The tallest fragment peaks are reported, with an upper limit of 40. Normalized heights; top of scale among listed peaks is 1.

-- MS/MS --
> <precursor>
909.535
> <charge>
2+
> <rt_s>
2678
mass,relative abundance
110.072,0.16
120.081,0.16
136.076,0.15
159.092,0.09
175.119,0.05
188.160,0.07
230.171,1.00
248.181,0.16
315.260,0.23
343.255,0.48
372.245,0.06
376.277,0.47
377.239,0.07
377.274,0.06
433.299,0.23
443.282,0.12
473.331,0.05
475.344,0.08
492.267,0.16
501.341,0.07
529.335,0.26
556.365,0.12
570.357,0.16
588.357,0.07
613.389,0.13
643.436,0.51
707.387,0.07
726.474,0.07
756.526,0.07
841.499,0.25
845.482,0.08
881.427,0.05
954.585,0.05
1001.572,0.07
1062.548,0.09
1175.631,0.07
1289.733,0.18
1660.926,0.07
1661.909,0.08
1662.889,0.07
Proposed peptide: (tmt)-IWPGYSELPAVK(tmt) (0.99)
Molecular formula: C82[13C]8H138N16[15N]2O21; Matched intensity: 61%; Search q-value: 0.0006; Species: Homo sapiens; Measured neutral mass: 1817.055 Da
Fragment annotation: 136.08 is imm. Y; 159.09 is imm. W; 230.17 is whole tag; 315.26 is a1; 343.26 is b1; 376.28 is y1; 443.28 is y6++; 475.34 is y2; 501.34 is a2; 529.34 is b2; 643.44 is y4; 756.53 is y5; 954.59 is y7-H2O; 1062.55 is b7; 1175.63 is b8; 1289.73 is y10

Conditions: The sample was sourced from Homo sapiens. The sample: run type: fraction series; material: synovial tissue; mixed groups: rheumatoid arthritis pools and osteoarthritis pools; extract: high pH reversed-phase peptide fraction. Cleavage enzyme: trypsin. Spectra were recorded on Q Exactive using HCD fragmentation.